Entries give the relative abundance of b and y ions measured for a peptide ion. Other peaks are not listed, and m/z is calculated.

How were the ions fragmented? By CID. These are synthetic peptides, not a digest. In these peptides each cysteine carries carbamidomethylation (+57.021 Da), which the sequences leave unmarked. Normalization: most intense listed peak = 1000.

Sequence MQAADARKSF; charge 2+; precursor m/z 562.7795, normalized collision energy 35
166.086 : 125 y1
253.118 : 62 y2
260.106 : 250 b2
331.143 : 188 b3
372.677 : 188 b7 2+
397.711 : 188 y7 2+
402.181 : 125 b4
433.230 : 312 y8 2+
436.724 : 125 b8 2+
480.240 : 938 b9 2+
497.259 : 625 y9 2+
517.208 : 562 b5
537.314 : 438 y4
608.352 : 312 y5
723.378 : 1000 y6
744.346 : 125 b7
794.416 : 375 y7
865.453 : 750 y8
872.441 : 125 b8

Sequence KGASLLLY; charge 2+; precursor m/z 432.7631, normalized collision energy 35
182.081 : 490 y1
295.165 : 160 y2
342.226 : 70 b7 2+
408.249 : 20 y3
457.277 : 30 b5
570.361 : 240 b6
683.445 : 1000 b7

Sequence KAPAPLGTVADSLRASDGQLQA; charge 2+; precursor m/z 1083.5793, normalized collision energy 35
331.198 : 30 y3
368.229 : 50 b4
459.256 : 20 y4
465.282 : 20 b5
511.287 : 30 b11 2+
516.278 : 90 y5
554.803 : 40 b12 2+
573.299 : 20 y11 2+
578.366 : 40 b6
611.346 : 20 b13 2+
630.813 : 130 y12 2+
631.305 : 40 y6
635.388 : 50 b7
666.331 : 30 y13 2+
689.396 : 60 b14 2+
715.865 : 30 y14 2+
718.337 : 100 y7
736.435 : 70 b8
766.389 : 20 y15 2+
768.431 : 60 b16 2+
789.374 : 80 y8
794.900 : 50 y16 2+
825.944 : 750 b17 2+
835.504 : 130 b9
851.442 : 50 y17 2+
854.455 : 40 b18 2+
899.968 : 450 y18 2+
906.541 : 90 b10
918.484 : 250 b19 2+
935.487 : 180 y19 2+
945.475 : 200 y9
975.026 : 800 b20 2+
984.013 : 1000 y20 2+
1019.532 : 790 y21 2+
1021.568 : 760 b11
1039.055 : 800 b21 2+
1058.559 : 150 y10
1108.600 : 30 b12
1145.591 : 930 y11
1221.684 : 50 b13
1260.618 : 280 y12
1331.655 : 420 y13
1377.785 : 100 b14
1430.723 : 160 y14
1448.822 : 80 b15
1531.771 : 140 y15
1535.854 : 20 b16
1588.792 : 250 y16
1650.881 : 440 b17
1701.877 : 50 y17
1707.902 : 30 b18
1798.929 : 460 y18
1835.961 : 20 b19
1869.966 : 40 y19
1949.045 : 10 b20
1967.019 : 20 y20

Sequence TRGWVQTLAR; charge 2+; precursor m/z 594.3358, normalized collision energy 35
175.119 : 116 y1
246.156 : 43 y2
258.156 : 159 b2
294.677 : 14 y5 2+
300.666 : 29 b5 2+
315.178 : 29 b3
359.240 : 58 y3
415.219 : 43 b7 2+
460.288 : 159 y4
465.761 : 29 y8 2+
471.761 : 43 b8 2+
501.257 : 101 b4
507.280 : 43 b9 2+
543.812 : 174 y9 2+
588.346 : 232 y5
600.325 : 58 b5
687.415 : 319 y6
728.384 : 130 b6
829.432 : 203 b7
873.494 : 130 y7
930.516 : 1000 y8
942.516 : 188 b8
1013.553 : 449 b9

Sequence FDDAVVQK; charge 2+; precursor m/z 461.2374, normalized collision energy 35
147.113 : 50 y1
263.103 : 410 b2
275.171 : 70 y2
374.240 : 290 y3
378.130 : 180 b3
387.703 : 10 y7 2+
449.167 : 150 b4
473.308 : 180 y4
544.345 : 200 y5
548.235 : 130 b5
647.304 : 70 b6
659.372 : 1000 y6
774.399 : 200 y7
775.362 : 150 b7

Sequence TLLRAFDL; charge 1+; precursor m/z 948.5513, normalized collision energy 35
484.324 : 40 b4
555.361 : 10 b5
621.336 : 10 y5
702.430 : 40 b6
734.420 : 10 y6
817.457 : 1000 b7

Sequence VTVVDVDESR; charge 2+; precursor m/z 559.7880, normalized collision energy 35
201.123 : 130 b2
262.151 : 70 y2
300.192 : 140 b3
391.194 : 70 y3
399.260 : 220 b4
459.730 : 280 y8 2+
506.221 : 320 y4
510.254 : 70 y9 2+
514.287 : 160 b5
605.289 : 280 y5
613.356 : 90 b6
720.316 : 1000 y6
728.383 : 50 b7
819.384 : 830 y7
857.425 : 40 b8
918.453 : 760 y8
1019.500 : 50 y9

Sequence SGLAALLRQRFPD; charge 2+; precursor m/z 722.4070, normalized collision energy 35
231.098 : 90 y2
258.145 : 70 b3
329.182 : 50 b4
378.166 : 60 y3
400.219 : 120 b5
409.717 : 10 y6 2+
466.259 : 30 y7 2+
513.303 : 120 b6
522.801 : 30 y8 2+
534.267 : 1000 y4
558.320 : 50 y9 2+
593.838 : 200 y10 2+
607.362 : 160 b11 2+
626.387 : 80 b7
650.380 : 90 y11 2+
655.888 : 250 b12 2+
662.326 : 360 y5
678.891 : 50 y12 2+
782.488 : 160 b8
818.427 : 30 y6
910.547 : 80 b9
931.511 : 30 y7
1044.595 : 20 y8
1066.648 : 50 b10
1115.632 : 20 y9